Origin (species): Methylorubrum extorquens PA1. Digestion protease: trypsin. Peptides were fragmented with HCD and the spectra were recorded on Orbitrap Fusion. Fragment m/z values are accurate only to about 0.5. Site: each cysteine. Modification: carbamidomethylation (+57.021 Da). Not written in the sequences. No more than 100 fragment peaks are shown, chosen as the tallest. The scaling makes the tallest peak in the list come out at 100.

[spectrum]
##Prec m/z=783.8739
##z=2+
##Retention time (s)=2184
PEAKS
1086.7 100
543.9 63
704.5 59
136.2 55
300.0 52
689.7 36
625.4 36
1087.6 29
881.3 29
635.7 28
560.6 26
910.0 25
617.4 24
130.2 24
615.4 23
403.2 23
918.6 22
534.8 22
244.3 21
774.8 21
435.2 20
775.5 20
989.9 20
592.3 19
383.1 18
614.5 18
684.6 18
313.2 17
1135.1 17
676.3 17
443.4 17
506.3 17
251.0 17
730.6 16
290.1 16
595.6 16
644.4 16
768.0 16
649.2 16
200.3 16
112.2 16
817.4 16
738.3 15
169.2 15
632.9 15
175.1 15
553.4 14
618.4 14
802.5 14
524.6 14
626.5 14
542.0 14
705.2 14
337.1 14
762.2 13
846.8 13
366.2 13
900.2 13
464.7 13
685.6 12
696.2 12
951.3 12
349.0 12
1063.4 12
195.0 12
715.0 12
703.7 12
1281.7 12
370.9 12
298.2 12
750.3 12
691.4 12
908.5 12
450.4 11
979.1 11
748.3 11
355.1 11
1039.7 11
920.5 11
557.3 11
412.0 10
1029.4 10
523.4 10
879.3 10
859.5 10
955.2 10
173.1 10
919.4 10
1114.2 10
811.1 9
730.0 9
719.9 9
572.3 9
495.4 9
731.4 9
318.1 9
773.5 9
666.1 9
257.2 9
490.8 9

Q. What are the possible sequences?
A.
1. ETSYPATLSGGEAQR	high, 99%

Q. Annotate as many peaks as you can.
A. Imm-Y 136.2, y_1 175.1, b_3 318.1, y_10^2 495.4, y_11^2 543.9, y_6 617.4, y_12^2 625.4, y_7 704.5, y_9 918.6, y_9 13C 919.4, y_11 1086.7, y_11 13C 1087.6

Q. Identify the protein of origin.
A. ABC transporter ATP-binding protein (KEC54_03130, A0AAX3WGY2), residues 135 to 149; it is shared, with other genes numbering 2.

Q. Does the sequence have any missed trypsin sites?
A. No, none.